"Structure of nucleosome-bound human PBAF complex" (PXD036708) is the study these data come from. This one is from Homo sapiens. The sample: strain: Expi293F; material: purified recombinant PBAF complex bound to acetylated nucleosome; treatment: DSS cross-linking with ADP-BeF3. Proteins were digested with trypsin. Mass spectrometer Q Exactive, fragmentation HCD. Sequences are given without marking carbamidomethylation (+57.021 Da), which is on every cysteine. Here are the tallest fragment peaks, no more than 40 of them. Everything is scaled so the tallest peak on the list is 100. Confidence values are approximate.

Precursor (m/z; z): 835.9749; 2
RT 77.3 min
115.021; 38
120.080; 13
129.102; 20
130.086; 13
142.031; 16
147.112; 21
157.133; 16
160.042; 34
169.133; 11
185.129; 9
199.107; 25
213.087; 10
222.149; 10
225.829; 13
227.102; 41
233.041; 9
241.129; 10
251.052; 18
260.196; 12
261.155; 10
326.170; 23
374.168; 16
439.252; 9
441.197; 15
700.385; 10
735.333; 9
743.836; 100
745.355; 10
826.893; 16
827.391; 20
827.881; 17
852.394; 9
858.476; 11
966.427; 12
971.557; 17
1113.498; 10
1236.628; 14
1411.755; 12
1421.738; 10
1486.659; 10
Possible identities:
  TRPNIYLIPDIDLK (high)
PTMs: none | Formula: C77H127N19O22 | Matched intensity: 18% | Bonds covered: 4 of 13 | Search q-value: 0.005 | Source protein: SWI/SNF complex subunit SMARCC1 (SMARCC1, Q92922) | Protein positions: 166-179 | Observed mass: 1669.935 Da | Termini: one end was not made by the enzyme | Order not shown by the fragments: T1-L7, P9-D12
Interpreted peaks: 129.10 (y1-H2O), 130.09 (y1-NH3), 147.11 (y1), 241.13 (b2-NH3), 260.20 (y2), 700.39 (y6), 858.48 (b7), 971.56 (b8), 1411.76 (b12)